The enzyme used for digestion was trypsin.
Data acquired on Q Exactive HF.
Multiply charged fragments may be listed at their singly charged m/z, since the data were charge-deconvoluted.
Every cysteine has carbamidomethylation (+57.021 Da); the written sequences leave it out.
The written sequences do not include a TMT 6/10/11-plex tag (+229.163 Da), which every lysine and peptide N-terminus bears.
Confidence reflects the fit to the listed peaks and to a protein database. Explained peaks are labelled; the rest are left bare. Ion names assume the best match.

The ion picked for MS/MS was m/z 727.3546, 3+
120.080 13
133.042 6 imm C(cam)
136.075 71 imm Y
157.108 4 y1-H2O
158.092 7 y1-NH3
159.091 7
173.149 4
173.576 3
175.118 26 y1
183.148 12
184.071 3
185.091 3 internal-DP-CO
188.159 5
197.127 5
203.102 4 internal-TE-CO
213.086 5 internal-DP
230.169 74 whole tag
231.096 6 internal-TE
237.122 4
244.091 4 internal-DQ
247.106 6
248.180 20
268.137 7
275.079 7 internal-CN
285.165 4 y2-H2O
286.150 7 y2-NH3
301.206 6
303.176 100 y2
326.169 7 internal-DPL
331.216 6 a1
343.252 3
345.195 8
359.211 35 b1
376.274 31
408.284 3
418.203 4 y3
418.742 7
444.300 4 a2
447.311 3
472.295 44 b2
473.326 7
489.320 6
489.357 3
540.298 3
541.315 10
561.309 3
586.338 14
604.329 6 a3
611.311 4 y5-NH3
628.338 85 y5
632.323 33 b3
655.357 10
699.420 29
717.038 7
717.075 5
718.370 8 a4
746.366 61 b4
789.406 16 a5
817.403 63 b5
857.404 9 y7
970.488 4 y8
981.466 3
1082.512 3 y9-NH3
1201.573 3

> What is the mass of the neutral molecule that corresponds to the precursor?
The m/z less the proton mass (1.00728), all multiplied by 3, is 2179.042 Da.

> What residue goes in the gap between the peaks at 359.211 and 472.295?
For a gap of 113.084, the match is leucine or isoleucine (L/I), with residue mass 113.084.

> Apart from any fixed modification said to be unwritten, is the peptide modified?
Negative.

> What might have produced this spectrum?
1. EICNAYTELNDPLDQR - 99%

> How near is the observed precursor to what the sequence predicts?
A theoretical m/z of 727.3546 puts the error at +0.1 ppm.

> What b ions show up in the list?
b1, b2, b3, b4 and b5.

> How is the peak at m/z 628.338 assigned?
What appears at m/z 628.338 is y5, namely the last 5 residues (PLDQR), charge 1+.

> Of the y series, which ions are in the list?
y1, y2, y3, y5, y7 and y8.